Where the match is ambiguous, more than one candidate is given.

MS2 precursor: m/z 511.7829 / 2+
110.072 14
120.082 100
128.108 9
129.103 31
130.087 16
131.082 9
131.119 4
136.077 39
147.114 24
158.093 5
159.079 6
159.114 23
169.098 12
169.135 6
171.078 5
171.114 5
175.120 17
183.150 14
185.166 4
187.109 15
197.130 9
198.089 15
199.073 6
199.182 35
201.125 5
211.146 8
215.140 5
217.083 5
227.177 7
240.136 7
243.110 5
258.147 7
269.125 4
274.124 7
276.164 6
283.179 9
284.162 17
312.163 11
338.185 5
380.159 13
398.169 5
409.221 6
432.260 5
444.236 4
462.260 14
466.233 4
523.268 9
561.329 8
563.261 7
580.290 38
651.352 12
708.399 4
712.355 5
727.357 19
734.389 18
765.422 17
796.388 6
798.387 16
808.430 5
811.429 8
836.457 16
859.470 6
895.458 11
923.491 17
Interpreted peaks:
* 147.114 = y1
* 462.260 = y4
* 561.329 = y5
* 708.399 = y6
* 765.422 = y7
* 836.457 = y8
* 923.491 = y9
* 187.109 = b2
* 258.147 = b3
* 129.103 = y1-H2O
* 130.087 = y1-NH3
* 169.098 = b2-H2O
* 240.136 = b3-H2O
* 159.114 = a2
* 120.082 = F immonium
Peptide matches:
* VSAGFVSVEK: 99%
Mods: none
Backbone bonds with an ion: 7 of 9
Source protein: Heat shock protein 70-14 (Hsp70-14, H9JAM9)
Position in protein: 208-217

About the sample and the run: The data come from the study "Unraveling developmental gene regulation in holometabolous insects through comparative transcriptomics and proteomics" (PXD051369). The sample is from Bombyx mori. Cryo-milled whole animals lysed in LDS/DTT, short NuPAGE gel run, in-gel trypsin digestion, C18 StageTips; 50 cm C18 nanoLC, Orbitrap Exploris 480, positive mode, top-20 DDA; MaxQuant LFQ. Recorded for this sample: material: whole animal; time: egg, freshly laid (white); stage: egg. Digestion of the proteins employed trypsin. Instrument and fragmentation method: Orbitrap Exploris 480, HCD.